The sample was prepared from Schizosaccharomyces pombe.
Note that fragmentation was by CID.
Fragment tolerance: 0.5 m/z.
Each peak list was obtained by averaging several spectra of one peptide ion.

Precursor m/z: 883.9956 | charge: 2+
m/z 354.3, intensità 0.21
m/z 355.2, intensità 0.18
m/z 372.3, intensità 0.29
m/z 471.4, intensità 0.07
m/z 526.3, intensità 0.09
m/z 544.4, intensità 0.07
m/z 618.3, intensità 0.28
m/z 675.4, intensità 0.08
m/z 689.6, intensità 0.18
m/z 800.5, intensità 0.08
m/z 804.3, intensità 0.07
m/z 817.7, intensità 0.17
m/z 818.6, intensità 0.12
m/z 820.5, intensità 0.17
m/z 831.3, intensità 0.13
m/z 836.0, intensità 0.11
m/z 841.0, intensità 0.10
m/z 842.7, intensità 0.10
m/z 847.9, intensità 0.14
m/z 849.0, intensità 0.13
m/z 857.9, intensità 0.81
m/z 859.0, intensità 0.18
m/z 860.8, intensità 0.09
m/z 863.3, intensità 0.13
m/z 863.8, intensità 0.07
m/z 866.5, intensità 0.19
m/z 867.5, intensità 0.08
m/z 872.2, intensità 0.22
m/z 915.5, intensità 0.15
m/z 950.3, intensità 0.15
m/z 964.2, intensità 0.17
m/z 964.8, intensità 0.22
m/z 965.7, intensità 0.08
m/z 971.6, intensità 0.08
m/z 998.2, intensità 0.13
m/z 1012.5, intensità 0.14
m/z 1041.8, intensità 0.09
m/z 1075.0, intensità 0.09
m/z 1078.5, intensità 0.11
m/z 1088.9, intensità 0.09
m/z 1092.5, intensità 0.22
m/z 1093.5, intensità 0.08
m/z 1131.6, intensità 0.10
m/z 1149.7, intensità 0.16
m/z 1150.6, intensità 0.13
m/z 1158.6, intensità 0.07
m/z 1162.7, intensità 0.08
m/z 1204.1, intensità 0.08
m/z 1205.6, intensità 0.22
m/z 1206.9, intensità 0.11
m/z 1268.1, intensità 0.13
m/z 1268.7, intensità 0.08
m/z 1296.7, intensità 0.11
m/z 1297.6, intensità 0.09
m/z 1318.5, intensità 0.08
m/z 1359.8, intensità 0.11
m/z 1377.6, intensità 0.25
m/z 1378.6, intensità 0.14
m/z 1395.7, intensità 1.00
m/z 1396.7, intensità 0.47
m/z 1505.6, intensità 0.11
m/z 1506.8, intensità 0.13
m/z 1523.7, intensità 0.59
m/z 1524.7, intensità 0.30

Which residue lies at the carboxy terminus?
Lysine, K.

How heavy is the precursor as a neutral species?
Take the m/z, subtract 1.00728, multiply what remains by 2, and you get 1765.977 Da.

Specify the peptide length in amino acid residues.
Peptide length = 15 residues.

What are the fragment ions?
[(354.3, "y3-H2O"), (372.3, "y3"), (471.4, "y4"), (544.4, "b5-H2O"), (618.3, "y5"), (675.4, "b6"), (800.5, "y7-NH3"), (950.3, "b8"), (1078.5, "b9"), (1092.5, "y9"), (1093.5, "y9 isotope"), (1131.6, "b10-H2O"), (1149.7, "b10"), (1150.6, "b10 isotope"), (1205.6, "y10"), (1268.7, "a11"), (1296.7, "b11"), (1297.6, "b11 isotope"), (1318.5, "y11"), (1377.6, "b12-H2O"), (1378.6, "b12-H2O isotope"), (1395.7, "b12"), (1396.7, "b12 isotope"), (1506.8, "b13-NH3"), (1523.7, "b13"), (1524.7, "b13 isotope")]

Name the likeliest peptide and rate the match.
FSTLLLQFQAFVQPK
Estimated probability: 99%
Competing matches: nothing close

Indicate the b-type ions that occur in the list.
b6, b8, b9, b10, b11, b12 and b13.

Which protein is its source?
PWWP domain-containing protein 3 (pdp3, Q09842), residues 364 to 378.